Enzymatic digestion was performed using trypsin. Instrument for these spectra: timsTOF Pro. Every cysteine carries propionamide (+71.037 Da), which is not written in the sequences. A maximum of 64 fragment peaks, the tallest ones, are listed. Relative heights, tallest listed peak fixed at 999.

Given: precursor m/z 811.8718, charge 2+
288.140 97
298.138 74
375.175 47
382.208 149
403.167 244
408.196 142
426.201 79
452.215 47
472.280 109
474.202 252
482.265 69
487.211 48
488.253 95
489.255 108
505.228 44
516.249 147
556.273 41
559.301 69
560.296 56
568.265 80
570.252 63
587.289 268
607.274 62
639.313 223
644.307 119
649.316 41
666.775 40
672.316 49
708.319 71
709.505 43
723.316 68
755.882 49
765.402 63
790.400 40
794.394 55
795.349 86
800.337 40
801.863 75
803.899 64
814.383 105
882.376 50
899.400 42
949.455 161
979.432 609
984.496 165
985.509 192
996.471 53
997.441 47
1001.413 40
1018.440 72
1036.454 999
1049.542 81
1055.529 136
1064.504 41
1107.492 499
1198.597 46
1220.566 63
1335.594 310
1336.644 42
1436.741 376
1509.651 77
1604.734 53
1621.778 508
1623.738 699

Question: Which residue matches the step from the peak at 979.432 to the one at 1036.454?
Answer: Gap: 57.022 | Match: glycine (G) | Residue mass: 57.021

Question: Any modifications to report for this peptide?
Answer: Negative.

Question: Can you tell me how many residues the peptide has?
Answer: Residues: 15.

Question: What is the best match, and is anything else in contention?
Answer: LCDLAGPSSTESESR (prob. 0.99)

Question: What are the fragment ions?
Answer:
607.27 → y5
708.32 → y6
795.35 → y7
882.38 → y8
979.43 → y9
1036.45 → y10
1107.49 → y11
1220.57 → y12
1335.59 → y13
1509.65 → y14
288.14 → b2
403.17 → b3
516.25 → b4
587.29 → b5
644.31 → b6
1018.44 → y10-H2O
375.18 → a3
488.25 → a4
474.20 → int. CDLA

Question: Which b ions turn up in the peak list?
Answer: b2, b3, b4, b5 and b6.

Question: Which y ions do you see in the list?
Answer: y5, y6, y7, y8, y9, y10, y11, y12, y13 and y14.

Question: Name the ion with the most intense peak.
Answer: The ion at m/z 1036.454 is y10, corresponding to the last 10 residues (GPSSTESESR), charge 1+.

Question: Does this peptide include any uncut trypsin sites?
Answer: No missed sites.